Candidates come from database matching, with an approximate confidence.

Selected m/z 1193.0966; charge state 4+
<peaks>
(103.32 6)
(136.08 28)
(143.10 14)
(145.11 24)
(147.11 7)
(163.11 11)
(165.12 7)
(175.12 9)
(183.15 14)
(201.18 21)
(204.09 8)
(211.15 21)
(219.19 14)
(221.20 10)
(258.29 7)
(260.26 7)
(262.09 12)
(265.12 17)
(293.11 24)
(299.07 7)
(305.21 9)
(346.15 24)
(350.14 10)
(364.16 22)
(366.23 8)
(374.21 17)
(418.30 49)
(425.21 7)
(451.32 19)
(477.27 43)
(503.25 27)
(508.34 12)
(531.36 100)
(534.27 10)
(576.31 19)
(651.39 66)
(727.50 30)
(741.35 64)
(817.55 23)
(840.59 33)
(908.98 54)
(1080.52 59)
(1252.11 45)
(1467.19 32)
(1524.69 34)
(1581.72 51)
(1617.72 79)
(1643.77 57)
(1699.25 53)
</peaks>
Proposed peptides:
#1 [+304.2054]-LIPVLLSNM[+15.9949]AYADDDESVIEAEEDGSEPDRDQDLK[+304.2054]PR - 90%
Modifications: an iTRAQ 8-plex tag on the N-terminus, oxidation on M9 and an iTRAQ 8-plex tag on K35 | Formula: C189[13C]14H326N52[15N]2O75S | Calculated mass: 4768.3487 Da | Intensity explained: 37% | Cleavages seen: 11 of 36 | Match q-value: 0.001 | Observed mass: 4768.357 Da | Order taken from the database: I2-V4, L6-A10, A12-D13, D15-V18, I19-D24, G25-D33, L34-P36
Assigned peaks: 136.08: Imm-Y, 175.12: y1, 305.21: cleaved tag, 350.14: internal-YAD, 418.30: b1, 727.50: b4, 817.55: y4, 840.59: b5, 908.98: y13 2+, 1252.11: y19 2+, 1467.19: y23 2+, 1524.69: y24 2+, 1617.72: y26 2+, 1699.25: y27 2+

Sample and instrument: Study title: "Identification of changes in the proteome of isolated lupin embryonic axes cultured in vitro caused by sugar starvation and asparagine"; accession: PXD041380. The study covers Lupinus albus and Lupinus mutabilis. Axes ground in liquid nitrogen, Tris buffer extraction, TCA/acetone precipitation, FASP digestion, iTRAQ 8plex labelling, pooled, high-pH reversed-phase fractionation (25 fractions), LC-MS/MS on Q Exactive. Sample details: material: embryonic axes; time: 96 h in vitro culture; medium: Heller medium. Proteins were cut into peptides with trypsin. Instrument | Q Exactive.